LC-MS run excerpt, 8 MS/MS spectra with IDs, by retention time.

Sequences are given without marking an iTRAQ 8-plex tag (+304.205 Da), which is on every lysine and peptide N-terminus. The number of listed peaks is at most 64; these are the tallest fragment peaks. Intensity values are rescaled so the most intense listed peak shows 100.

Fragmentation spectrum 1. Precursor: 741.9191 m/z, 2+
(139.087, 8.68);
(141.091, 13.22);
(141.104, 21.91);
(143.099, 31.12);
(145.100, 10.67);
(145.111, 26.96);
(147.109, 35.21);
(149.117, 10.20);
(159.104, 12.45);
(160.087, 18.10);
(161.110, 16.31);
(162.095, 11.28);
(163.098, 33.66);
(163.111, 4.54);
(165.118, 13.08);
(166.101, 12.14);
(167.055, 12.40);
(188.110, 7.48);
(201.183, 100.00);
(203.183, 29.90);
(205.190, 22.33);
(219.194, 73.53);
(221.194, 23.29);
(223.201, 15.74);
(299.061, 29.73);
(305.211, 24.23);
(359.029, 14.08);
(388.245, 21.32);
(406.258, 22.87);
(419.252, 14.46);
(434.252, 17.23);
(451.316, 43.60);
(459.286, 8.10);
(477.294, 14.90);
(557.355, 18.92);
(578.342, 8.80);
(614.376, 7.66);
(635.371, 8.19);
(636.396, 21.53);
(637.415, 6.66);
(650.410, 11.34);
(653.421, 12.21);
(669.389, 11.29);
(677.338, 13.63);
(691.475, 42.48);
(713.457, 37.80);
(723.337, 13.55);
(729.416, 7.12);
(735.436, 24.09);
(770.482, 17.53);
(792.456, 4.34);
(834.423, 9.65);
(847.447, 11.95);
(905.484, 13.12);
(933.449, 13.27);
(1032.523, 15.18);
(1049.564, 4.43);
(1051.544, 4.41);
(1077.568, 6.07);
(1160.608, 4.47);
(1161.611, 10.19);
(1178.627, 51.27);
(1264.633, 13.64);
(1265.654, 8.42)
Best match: TATGPDGQK (0.90)
Formula: C49[13C]14H107N17[15N]2O21
Mass error: -4.2 ppm
Fragment assignments: 305.211 is cleaved tag, 406.258 is b1, 451.316 is y1, 459.286 is b2-H2O, 477.294 is b2, 578.342 is b3, 635.371 is b4, 636.396 is y3, 847.447 is b6, 1032.523 is b8, 1077.568 is y8

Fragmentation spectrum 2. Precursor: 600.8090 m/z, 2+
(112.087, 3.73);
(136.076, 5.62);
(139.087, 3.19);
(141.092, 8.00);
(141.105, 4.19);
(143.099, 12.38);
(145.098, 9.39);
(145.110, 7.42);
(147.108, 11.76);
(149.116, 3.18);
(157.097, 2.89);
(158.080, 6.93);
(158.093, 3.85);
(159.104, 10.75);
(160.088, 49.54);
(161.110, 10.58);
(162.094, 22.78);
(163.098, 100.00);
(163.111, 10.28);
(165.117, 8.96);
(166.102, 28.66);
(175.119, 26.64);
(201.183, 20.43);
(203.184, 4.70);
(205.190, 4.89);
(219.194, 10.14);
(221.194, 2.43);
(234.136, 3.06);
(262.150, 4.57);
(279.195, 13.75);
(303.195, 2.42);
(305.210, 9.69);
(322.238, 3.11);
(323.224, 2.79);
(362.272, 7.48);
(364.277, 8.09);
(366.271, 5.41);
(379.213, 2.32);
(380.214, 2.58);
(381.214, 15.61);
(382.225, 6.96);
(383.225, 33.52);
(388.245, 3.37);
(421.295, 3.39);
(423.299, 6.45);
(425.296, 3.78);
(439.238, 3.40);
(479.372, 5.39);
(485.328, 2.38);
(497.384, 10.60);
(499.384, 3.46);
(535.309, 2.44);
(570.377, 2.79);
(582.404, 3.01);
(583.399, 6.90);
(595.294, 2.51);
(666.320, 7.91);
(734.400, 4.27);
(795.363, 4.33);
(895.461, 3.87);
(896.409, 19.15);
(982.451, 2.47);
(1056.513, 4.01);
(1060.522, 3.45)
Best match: TEAGAYER (0.90)
Formula: C44[13C]7H81N14[15N]O18
Mass error: -4.6 ppm
Fragment assignments: 112.087 is imm(R-NH3), 136.076 is imm(Y), 158.093 is y1-NH3, 175.119 is y1, 535.309 is b2, 666.320 is y6, 734.400 is b5, 795.363 is y7

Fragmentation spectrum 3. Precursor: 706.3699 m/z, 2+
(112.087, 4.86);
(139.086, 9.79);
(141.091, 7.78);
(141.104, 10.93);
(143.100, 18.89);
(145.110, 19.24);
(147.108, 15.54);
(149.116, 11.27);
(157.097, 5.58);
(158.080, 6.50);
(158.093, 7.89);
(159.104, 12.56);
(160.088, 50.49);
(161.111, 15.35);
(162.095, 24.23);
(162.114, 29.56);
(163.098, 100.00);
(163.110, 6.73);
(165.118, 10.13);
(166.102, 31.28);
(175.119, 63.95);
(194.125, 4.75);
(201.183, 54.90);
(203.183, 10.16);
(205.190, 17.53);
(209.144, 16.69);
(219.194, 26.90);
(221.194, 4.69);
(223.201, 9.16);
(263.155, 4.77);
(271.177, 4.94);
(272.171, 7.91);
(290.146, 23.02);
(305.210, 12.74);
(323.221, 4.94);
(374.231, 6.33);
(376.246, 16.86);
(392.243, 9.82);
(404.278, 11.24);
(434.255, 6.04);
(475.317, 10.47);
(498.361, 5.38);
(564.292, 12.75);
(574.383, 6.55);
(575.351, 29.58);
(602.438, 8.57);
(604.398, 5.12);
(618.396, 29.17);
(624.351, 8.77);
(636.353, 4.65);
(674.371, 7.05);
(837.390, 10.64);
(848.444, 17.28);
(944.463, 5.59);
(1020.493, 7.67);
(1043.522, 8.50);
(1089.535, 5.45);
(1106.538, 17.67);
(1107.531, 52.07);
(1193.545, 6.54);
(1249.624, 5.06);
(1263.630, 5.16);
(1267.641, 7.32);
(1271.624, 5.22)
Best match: SGDASDSTVLR (0.90)
Formula: C50[13C]7H98N17[15N]O23
Mass error: -0.3 ppm
Fragment assignments: 112.087 is imm(R-NH3), 158.093 is y1-NH3, 175.119 is y1, 271.177 is y2-NH3, 305.210 is cleaved tag, 392.243 is b1, 564.292 is b3, 575.351 is y5, 837.390 is b6, 848.444 is y8, 1020.493 is y10

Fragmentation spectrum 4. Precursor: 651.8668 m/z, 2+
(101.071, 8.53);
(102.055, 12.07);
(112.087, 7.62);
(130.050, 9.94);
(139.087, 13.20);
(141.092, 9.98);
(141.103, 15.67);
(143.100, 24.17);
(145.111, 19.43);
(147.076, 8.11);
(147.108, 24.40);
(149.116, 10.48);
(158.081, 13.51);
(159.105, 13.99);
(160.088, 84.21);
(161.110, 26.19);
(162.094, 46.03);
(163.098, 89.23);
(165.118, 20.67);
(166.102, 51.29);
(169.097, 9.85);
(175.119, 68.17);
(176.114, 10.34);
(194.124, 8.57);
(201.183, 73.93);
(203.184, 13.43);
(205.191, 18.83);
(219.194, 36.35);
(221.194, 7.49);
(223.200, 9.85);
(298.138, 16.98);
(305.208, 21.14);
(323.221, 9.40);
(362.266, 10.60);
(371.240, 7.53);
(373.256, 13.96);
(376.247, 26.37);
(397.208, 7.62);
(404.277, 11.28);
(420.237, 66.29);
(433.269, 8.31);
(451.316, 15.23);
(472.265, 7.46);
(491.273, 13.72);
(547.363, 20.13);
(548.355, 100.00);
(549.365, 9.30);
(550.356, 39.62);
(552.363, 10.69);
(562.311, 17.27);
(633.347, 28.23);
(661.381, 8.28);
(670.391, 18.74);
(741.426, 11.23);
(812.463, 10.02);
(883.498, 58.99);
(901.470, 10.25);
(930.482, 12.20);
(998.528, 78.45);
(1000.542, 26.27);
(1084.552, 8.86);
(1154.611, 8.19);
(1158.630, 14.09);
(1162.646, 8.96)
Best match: DAAAPAEVVR (0.99)
Formula: C49[13C]7H95N16[15N]O18
Mass error: -4.3 ppm
Fragment assignments: 102.055 is imm(E), 112.087 is imm(R-NH3), 175.119 is y1, 298.138 is internal-PAE, 373.256 is y3, 397.208 is internal-PAEV, 420.237 is b1, 491.273 is b2, 562.311 is b3, 633.347 is b4, 670.391 is y6, 741.426 is y7, 812.463 is y8, 883.498 is y9, 930.482 is b7

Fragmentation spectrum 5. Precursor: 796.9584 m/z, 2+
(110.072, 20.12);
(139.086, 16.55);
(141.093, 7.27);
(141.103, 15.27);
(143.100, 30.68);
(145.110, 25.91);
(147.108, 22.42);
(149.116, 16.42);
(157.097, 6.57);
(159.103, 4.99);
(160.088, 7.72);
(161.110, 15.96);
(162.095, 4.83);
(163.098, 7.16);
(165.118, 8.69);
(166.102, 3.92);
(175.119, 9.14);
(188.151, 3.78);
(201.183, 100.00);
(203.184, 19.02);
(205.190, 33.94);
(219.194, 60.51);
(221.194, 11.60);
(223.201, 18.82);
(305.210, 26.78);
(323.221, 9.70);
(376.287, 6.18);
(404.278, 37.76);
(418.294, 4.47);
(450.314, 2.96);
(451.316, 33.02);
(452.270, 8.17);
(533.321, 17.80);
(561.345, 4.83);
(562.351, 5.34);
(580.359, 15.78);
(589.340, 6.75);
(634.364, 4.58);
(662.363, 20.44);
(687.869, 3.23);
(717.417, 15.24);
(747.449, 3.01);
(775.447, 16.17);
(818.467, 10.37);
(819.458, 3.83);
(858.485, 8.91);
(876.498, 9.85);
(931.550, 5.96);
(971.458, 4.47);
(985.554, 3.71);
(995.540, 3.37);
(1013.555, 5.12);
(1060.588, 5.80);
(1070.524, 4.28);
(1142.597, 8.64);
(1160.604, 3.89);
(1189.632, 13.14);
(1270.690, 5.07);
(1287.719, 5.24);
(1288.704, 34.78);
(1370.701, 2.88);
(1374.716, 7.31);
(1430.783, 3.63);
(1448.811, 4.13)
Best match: VEELTHEK (0.99)
Formula: C56[13C]14H117N17[15N]2O22
Mass error: -0.5 ppm
Fragment assignments: 110.072 is imm(H), 305.210 is cleaved tag, 376.287 is a1, 404.278 is b1, 451.316 is y1, 533.321 is b2, 562.351 is y2-H2O, 580.359 is y2, 634.364 is a3, 662.363 is b3, 717.417 is y3, 747.449 is a4, 775.447 is b4, 818.467 is y4, 858.485 is b5-H2O, 876.498 is b5, 931.550 is y5, 985.554 is a6, 995.540 is b6-H2O, 1013.555 is b6, 1060.588 is y6, 1142.597 is b7, 1189.632 is y7

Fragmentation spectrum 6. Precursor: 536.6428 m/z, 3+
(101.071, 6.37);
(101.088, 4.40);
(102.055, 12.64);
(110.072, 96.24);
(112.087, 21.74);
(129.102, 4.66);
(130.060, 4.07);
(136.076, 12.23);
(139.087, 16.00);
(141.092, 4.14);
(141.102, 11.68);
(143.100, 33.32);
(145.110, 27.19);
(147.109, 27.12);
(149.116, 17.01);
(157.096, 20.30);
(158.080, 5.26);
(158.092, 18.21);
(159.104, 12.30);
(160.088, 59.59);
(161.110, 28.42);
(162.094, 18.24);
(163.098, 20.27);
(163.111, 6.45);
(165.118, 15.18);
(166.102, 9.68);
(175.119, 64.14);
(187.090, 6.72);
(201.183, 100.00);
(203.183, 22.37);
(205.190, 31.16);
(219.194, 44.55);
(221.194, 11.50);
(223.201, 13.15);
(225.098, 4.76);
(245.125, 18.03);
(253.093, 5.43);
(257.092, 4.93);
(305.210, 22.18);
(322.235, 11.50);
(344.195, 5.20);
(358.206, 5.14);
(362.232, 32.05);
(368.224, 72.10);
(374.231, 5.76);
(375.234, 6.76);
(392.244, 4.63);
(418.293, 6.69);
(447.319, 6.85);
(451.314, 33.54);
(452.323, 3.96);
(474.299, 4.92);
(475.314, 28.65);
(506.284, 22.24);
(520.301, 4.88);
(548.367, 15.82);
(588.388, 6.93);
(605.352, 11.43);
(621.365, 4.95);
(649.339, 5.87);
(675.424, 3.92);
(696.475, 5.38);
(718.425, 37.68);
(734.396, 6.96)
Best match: SGGVERPFVLSR (0.99)
Formula: C64[13C]7H118N21[15N]O20
Mass error: -2.0 ppm
Fragment assignments: 102.055 is imm(E), 112.087 is imm(R-NH3), 158.092 is y1-NH3, 175.119 is y1, 245.125 is y2-NH3, 305.210 is cleaved tag, 358.206 is y3-NH3, 375.234 is y3, 392.244 is b1, 474.299 is y4, 506.284 is b3, 605.352 is b4, 621.365 is y5, 718.425 is y6, 734.396 is b5

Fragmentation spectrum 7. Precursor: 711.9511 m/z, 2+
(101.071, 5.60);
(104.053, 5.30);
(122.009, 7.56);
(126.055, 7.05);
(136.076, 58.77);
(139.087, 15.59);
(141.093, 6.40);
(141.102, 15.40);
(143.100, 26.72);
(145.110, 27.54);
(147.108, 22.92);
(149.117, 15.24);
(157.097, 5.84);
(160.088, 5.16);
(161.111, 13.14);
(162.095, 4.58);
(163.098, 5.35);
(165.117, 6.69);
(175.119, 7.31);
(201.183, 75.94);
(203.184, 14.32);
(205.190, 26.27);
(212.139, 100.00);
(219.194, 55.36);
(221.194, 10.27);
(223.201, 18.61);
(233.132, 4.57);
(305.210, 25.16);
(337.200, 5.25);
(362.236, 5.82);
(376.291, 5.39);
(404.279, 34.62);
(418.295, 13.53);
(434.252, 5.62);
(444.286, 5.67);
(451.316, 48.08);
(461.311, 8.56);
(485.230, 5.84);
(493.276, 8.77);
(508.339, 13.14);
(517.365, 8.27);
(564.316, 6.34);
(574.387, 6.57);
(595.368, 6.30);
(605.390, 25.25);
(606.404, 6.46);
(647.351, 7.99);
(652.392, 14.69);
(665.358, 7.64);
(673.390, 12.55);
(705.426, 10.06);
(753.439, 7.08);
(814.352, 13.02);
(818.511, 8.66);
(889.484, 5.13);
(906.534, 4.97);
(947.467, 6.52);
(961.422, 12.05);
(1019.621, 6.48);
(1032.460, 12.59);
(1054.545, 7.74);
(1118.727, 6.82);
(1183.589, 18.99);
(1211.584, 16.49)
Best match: VIGMLPGK (0.99)
Formula: C51[13C]14H115N15[15N]2O15S
Mass error: -0.9 ppm
Fragment assignments: 104.053 is imm(M), 305.210 is cleaved tag, 376.291 is a1, 404.279 is b1, 451.316 is y1, 508.339 is y2, 517.365 is b2, 574.387 is b3, 605.390 is y3, 705.426 is b4, 818.511 is b5, 906.534 is y6, 1019.621 is y7

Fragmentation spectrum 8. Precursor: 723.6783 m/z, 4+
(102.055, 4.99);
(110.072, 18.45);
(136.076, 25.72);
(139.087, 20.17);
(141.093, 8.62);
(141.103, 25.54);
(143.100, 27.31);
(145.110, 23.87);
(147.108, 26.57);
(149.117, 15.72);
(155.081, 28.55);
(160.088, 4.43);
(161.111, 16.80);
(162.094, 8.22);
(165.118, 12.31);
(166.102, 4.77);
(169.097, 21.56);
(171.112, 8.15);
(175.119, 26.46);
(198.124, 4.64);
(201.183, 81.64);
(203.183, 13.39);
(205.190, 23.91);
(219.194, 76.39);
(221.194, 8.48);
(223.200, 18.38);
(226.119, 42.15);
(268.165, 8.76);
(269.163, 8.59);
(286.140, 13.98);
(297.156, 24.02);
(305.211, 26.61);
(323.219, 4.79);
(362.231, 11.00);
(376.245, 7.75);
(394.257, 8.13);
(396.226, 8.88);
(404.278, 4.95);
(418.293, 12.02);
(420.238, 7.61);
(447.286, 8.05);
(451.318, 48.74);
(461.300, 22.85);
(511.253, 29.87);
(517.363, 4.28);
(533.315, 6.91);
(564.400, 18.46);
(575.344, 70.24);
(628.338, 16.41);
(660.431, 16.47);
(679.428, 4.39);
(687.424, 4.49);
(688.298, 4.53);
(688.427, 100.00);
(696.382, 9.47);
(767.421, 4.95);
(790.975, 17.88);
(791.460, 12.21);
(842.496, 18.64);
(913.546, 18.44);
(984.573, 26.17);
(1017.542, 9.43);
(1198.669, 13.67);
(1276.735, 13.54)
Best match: GVNLPGAAVDLPAVSDKDIK (0.99)
Formula: C108[13C]21H219N32[15N]3O38
Mass error: -1.9 ppm
Fragment assignments: 226.119 is internal-PGA, 268.165 is internal-LPG, 286.140 is internal-AVD, 297.156 is internal-PGAA, 305.211 is cleaved tag, 362.231 is b1, 396.226 is internal-PGAAV, 451.318 is y1, 461.300 is b2, 511.253 is internal-PGAAVD, 564.400 is y2, 575.344 is b3, 660.431 is a4, 679.428 is y3, 688.427 is b4, 790.975 is y9^2, 842.496 is b6, 913.546 is b7, 984.573 is b8, 1198.669 is b10

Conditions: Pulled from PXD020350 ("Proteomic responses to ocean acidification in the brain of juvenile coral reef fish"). The sample was taken from Acanthochromis polyacanthus. The study examines how elevated CO2 (short-term, long-term developmental and inter-generational exposure) affects the brain proteome of 5-week-old juvenile spiny damselfish whose parents were either behaviourally sensitive or tolerant to elevated CO2. Pools of three brains per treatment and parental phenotype were labelled with iTRAQ 8-plex, giving two experiments (two family lines) each mixing four CO2 treatments for two parental phenotypes. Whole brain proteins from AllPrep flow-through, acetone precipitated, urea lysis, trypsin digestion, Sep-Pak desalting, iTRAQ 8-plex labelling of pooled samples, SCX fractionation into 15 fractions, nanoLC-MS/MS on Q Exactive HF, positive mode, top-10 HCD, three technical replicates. Recorded for this sample: material: whole brain; time: juvenile, 5 weeks old; extract: protein, tryptic peptides, SCX fractionated; mixed channels: control and elevated CO2 (short-term, long-term, inter-generational) for sensitive and tolerant parental phenotypes. Protease used: trypsin. Acquisition instrument: Q Exactive HF.